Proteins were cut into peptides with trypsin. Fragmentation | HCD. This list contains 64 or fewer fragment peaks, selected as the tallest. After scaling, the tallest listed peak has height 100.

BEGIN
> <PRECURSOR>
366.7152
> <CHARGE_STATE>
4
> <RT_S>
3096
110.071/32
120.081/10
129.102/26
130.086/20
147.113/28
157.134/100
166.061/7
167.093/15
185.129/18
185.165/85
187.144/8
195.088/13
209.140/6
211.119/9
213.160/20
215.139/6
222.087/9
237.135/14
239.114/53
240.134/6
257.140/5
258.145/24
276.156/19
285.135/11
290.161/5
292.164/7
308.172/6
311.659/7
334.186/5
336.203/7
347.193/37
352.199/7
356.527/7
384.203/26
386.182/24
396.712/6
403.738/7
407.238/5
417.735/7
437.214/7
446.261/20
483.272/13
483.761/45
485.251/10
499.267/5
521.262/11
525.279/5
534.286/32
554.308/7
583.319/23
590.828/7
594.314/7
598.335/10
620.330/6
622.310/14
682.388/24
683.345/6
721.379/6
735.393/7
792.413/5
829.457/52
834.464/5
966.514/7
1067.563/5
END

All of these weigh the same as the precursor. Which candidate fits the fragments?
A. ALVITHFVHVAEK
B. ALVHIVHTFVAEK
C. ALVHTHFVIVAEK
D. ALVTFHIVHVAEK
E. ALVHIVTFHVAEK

A = ALVITHFVHVAEK. The b and y ions that match come to 15 for A, 6 for B, 6 for C, 9 for D and 8 for E.

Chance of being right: 0.99
Peak annotations: imm(H) 110.071; imm(F) 120.081; y1-H2O 129.102; y1-NH3 130.086; y1 147.113; a2 157.134; b2 185.129; internal LV-CO 185.165; internal IT-CO 187.144; internal VH-CO 209.140; internal TH-CO 211.119; internal LV 213.160; internal IT 215.139; internal VH 237.135; internal TH 239.114; internal HF-CO 257.140; y2-H2O 258.145; y2 276.156; internal HF 285.135; y5++ 292.164; internal HVA 308.172; internal ITH-H2O 334.186; internal VHV 336.203; y3 347.193; internal ITH 352.199; y9+++ 356.527; internal HFV 384.203; internal THF 386.182; internal VHVA 407.238; internal HVAE 437.214; y4 446.261; internal FVHV 483.272; y8++ 483.761; internal THFV 485.251; internal ITHF 499.267; internal HFVH 521.262; y9-H2O++ 525.279; y9++ 534.286; y5 583.319; y10++ 590.828; y6 682.388; y7 829.457; y8 966.514; y9 1067.563